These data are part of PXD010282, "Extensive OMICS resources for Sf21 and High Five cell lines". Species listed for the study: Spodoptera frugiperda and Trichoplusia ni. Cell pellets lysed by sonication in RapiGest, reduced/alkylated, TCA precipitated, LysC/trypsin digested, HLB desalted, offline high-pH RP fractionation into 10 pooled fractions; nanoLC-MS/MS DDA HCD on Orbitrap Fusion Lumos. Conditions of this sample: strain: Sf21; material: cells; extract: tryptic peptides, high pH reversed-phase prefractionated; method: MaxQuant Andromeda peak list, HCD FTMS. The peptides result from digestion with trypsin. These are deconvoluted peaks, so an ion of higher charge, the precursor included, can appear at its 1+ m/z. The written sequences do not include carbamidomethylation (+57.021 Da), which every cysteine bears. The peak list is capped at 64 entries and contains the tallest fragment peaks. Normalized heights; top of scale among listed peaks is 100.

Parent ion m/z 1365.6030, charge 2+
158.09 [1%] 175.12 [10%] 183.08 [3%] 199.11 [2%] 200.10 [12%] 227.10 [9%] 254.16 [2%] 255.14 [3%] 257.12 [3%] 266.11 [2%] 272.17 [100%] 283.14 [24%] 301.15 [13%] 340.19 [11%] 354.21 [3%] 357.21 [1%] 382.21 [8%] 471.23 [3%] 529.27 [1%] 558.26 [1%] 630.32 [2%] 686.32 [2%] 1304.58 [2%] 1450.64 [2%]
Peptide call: AQTVPELM[Oxidation]SQM[Oxidation]FNSQNMMTAADPR
Probability: 20%
Not ruled out: AQTVPELM[Oxidation]SQMFNSQNM[Oxidation]MTAADPR (confidence 15%); AQTVPELMSQM[Oxidation]FNSQNM[Oxidation]MTAADPR (confidence 15%); AQTVPELM[Oxidation]SQMFNSQNMM[Oxidation]TAADPR (confidence 15%)
Precursor neutral mass: 2729.191 Da
Peak identities (best match):
158.09 [1%][y1-NH3] 175.12 [10%][y1] 183.08 [3%][b2-NH3] 199.11 [2%][PE-CO internal] 200.10 [12%][b2] 227.10 [9%][PE internal] 254.16 [2%][y2-H2O] 255.14 [3%][y2-NH3] 257.12 [3%][?] 266.11 [2%][?] 272.17 [100%][y2] 283.14 [24%][b3-H2O] 301.15 [13%][b3] 340.19 [11%][PEL internal] 354.21 [3%][?] 357.21 [1%][?] 382.21 [8%][b4-H2O] 471.23 [3%][?] 529.27 [1%][y5] 558.26 [1%][?] 630.32 [2%][y6] 686.32 [2%][?] 1304.58 [2%][?] 1450.64 [2%][?]